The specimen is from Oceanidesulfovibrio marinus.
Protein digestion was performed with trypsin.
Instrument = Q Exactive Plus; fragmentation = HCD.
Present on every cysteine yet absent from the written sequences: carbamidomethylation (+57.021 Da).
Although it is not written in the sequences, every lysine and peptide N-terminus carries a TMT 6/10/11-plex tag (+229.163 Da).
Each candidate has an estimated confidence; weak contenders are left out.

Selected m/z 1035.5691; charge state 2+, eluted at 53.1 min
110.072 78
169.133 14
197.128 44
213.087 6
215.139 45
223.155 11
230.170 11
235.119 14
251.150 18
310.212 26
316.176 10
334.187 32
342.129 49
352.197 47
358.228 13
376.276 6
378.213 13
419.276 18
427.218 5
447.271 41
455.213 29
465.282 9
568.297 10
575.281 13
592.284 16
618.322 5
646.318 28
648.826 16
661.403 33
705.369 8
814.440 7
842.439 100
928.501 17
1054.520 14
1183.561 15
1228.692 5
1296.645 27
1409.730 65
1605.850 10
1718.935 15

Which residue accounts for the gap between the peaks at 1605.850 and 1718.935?
A gap of 113.085 fits leucine or isoleucine (L/I), residue mass 113.084.

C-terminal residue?
Valine, symbol V.

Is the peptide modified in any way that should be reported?
No, there is none to report.

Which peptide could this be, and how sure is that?
QGCAPVPDELIPVIHPV
Confidence: high

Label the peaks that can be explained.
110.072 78 Imm-H
169.133 14 unknown
197.128 44 y2-H2O
213.087 6 PD internal
215.139 45 y2
223.155 11 IH-CO internal
230.170 11 intact tag
235.119 14 HP internal
251.150 18 IH internal
310.212 26 IPV internal
316.176 10 unknown
334.187 32 y3-H2O
342.129 49 PDE internal
352.197 47 y3
358.228 13 b1
376.276 6 unknown
378.213 13 unknown
419.276 18 unknown
427.218 5 unknown
447.271 41 y4-H2O
455.213 29 PDEL internal
465.282 9 y4
568.297 10 PDELI internal
575.281 13 b3
592.284 16 unknown
618.322 5 a4
646.318 28 b4
648.826 16 unknown
661.403 33 y6
705.369 8 unknown
814.440 7 a6
842.439 100 b6
928.501 17 b15(2+)
1054.520 14 b8
1183.561 15 b9
1228.692 5 y11
1296.645 27 b10
1409.730 65 b11
1605.850 10 b13
1718.935 15 b14